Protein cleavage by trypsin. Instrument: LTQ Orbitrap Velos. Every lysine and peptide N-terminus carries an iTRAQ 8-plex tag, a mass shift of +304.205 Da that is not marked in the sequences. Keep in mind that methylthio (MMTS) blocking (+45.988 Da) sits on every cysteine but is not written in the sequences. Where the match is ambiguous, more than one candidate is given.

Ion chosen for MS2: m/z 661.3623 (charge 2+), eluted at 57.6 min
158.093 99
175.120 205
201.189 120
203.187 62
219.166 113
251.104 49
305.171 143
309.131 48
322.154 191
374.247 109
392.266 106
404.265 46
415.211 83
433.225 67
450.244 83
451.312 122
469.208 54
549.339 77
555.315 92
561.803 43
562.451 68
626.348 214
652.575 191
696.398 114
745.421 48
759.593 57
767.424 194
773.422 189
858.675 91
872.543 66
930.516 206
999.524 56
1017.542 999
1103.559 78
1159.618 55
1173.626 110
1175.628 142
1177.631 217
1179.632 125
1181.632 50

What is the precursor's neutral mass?
Using (m/z − 1.00728) × 2, the mass is 1320.710 Da.

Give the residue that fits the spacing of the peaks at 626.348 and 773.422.
Peak-to-peak difference 147.074; matches phenylalanine (F), residue mass 147.068.

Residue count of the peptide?
8 residues in total.

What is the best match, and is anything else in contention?
SYAFVQFR
Match confidence: 99%

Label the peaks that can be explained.
m/z 158.093: y1-NH3
m/z 175.120: y1
m/z 305.171: y2-NH3
m/z 433.225: y3-NH3
m/z 450.244: y3
m/z 555.315: b2
m/z 626.348: b3
m/z 696.398: y5
m/z 745.421: a4
m/z 767.424: y6
m/z 773.422: b4

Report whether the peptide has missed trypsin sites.
Missed cleavages: none.

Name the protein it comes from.
RRM domain-containing protein (VIT_12s0057g01500, F6HHR3), residues 642 to 649 (not unique: other genes encoding it, 3).